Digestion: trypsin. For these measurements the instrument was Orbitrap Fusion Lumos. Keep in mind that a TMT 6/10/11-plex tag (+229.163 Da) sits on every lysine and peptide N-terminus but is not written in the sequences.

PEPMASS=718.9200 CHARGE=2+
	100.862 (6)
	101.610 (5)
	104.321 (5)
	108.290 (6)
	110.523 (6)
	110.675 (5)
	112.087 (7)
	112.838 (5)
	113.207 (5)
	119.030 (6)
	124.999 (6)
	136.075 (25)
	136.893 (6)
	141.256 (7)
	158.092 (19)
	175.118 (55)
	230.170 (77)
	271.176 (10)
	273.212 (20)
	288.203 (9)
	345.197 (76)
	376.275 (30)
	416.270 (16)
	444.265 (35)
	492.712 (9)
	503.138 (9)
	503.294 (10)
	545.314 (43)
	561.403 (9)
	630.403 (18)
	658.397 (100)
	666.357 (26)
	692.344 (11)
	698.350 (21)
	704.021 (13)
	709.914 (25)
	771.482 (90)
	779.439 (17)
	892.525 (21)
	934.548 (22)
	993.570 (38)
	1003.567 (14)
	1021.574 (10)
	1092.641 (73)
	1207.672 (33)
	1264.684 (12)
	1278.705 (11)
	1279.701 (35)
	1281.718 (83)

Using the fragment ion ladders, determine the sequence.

Given a precursor m/z of 718.9200 and a charge of 2+, the neutral mass equals 1435.825 Da.

y series | from C-terminus | start H2O + H+ (19.018):
y1 175.118: +156.100 = R
y2 288.203: +113.085 = L/I
y4 503.294: +215.091 = a gap consistent with N + T, or Q + S
y5 666.357: +163.063 = Y
y6 779.439: +113.082 = L/I
y7 892.525: +113.086 = L/I
y8 993.570: +101.045 = T
y9 1092.641: +99.071 = V
Gap between the last y ion and the whole peptide (MH+): 344.19 = D with the terminal +229.16

b fragments, read from the N-terminus, starting with one proton (1.007):
b1 345.197: +344.190 = D with the terminal +229.16
b2 444.265: +99.068 = V
b3 545.314: +101.049 = T
b4 658.397: +113.083 = L/I
b5 771.482: +113.085 = L/I
b6 934.548: +163.066 = Y
b7 1021.574: +87.026 = S
Whole peptide (MH+, less water) minus the last b ion: 397.25 = a stretch that the mass alone does not identify

Between the cleavages of b 1021.574 and y 288.203, by the precursor mass: 128.06 = Q

The match is DVTLIYSQLR (calculated mass 1435.824 Da). The masses do not tell L from I, so that choice is not read from the ladders.

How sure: confident, 99%
Labelled peaks: 112.087 = immonium R-NH3; 136.075 = immonium Y; 158.092 = y1-NH3; 175.118 = y1; 230.170 = tag ion; 271.176 = y2-NH3; 288.203 = y2; 345.197 = b1; 444.265 = b2; 503.294 = y4; 545.314 = b3; 630.403 = a4; 658.397 = b4; 666.357 = y5; 709.914 = precursor-H2O++; 771.482 = b5; 779.439 = y6; 892.525 = y7; 934.548 = b6; 993.570 = y8; 1003.567 = b7-H2O; 1021.574 = b7; 1092.641 = y9